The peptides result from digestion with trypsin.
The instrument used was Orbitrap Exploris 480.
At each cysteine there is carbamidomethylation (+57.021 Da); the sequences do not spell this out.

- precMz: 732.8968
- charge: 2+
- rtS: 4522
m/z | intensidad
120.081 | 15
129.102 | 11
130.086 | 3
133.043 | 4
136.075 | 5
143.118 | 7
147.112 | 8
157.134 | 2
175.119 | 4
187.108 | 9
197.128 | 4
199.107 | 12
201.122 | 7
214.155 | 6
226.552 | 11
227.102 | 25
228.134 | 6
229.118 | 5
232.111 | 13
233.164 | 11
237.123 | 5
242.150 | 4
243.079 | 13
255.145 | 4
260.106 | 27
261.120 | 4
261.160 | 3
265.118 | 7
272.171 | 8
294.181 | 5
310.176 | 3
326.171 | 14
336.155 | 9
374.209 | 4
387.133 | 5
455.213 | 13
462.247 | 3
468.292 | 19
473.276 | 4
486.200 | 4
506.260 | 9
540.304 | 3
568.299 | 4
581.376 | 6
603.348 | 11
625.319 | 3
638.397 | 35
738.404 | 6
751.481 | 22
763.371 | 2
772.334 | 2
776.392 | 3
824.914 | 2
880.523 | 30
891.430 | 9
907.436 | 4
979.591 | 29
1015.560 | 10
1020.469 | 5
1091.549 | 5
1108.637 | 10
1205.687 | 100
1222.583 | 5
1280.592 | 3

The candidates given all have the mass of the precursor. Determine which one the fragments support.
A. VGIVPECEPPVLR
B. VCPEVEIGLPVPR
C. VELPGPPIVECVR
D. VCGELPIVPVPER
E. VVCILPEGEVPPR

B
The b and y ion matches total 2 for A, 13 for B, 2 for C, 4 for D and 3 for E.

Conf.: confident, 99%
Fragment matches: y1+ (175.119) | y2+ (272.171) | y4+ (468.292) | y5+ (581.376) | y6+ (638.397) | y7+ (751.481) | y8+ (880.523) | y9+ (979.591) | y10+ (1108.637) | y11+ (1205.687) | y11++ (603.348) | b2+ (260.106) | b4+ (486.200) | y2-NH3+ (255.145) | a2+ (232.111) | PV internal (197.128) | PE-CO internal (199.107) | EV-CO internal (201.122) | PE internal (227.102) | EV internal (229.118) | PVP internal (294.181) | PEV internal (326.171) | CPE internal (387.133) | PEVE internal (455.213) | PEVEI internal (568.299) | PEVEIG internal (625.319) | imm. C(cam) (133.043)
Further peaks fit a co-eluting peptide: QIMSIGASVDWTR, charge 2, m/z 732.37; its peaks: b2+ (242.150) | y3+ (462.247) | y6+ (763.371) | y8+ (891.430) | y10+ (1091.549) | y11+ (1222.583)